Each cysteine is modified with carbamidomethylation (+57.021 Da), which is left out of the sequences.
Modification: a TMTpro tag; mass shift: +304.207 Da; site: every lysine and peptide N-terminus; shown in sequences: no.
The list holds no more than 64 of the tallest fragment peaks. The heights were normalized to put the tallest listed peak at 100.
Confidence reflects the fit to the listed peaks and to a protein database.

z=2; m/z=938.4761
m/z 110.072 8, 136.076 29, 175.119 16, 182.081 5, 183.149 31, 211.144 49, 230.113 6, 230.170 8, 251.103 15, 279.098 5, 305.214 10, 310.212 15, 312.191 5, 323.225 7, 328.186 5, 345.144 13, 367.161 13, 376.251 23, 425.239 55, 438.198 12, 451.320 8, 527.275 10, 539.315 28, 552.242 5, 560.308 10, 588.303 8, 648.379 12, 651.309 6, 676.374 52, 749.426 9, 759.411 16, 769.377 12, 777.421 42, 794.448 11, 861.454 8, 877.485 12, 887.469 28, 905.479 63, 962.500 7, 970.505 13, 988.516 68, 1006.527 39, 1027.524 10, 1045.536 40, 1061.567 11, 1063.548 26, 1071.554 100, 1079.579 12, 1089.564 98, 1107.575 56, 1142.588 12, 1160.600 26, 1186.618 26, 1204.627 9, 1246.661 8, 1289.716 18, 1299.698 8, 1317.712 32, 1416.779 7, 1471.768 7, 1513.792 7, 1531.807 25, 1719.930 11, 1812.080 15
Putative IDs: {"AYHTQTTPLVDYY": "very strong"}
Modifications: only the fixed ones; Formula: C81[13C]7H127N17[15N]2O26; Calculated monoisotopic mass: 1874.9375 Da; Error: +0.1 ppm; Matched intensity: 71%; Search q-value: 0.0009; From protein: Adenylate kinase 3 (AK2, A0A9F2RBZ2); Residues: 141-153; Measured neutral mass: 1874.938 Da; Order taken from the database: none
Ion assignments: 182.081 y1 +Y, 345.144 y2 +Y, 769.377 y6, 376.251 b1 +A, 539.315 b2 +Y, 676.374 b3 +H, 777.421 b4 +T, 905.479 b5 +Q, 1006.527 b6 +T, 1107.575 b7 +T, 1204.627 b8 +P, 1317.712 b9 +L, 1416.779 b10 +V, 1531.807 b11 +D, 759.411 b4-H2O, 887.469 b5-H2O, 988.516 b6-H2O, 1089.564 b7-H2O, 1186.618 b8-H2O, 1299.698 b9-H2O, 1513.792 b11-H2O, 648.379 a3, 749.426 a4, 877.485 a5, 1079.579 a7, 1289.716 a9, 183.149 internal-PL-CO, 211.144 internal-PL, 230.113 internal-TQ, 251.103 internal-DY-CO, 279.098 internal-DY, 310.212 internal-PLV, 312.191 internal-TPL, 328.186 internal-LVD, 425.239 internal-PLVD, 588.303 internal-PLVDY, 110.072 imm. H, 136.076 imm. Y, 305.214 intact tag

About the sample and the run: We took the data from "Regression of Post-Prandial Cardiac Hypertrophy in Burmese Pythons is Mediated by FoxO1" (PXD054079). Taxon: Python bivittatus. The sample: material: heart ventricle tissue; mixed: pooled feeding timepoints (TMT multiplex). Cleavage enzyme: trypsin. The data come from Q Exactive HF-X. Fragments with a clear isotope pattern were recalculated as singly charged ions.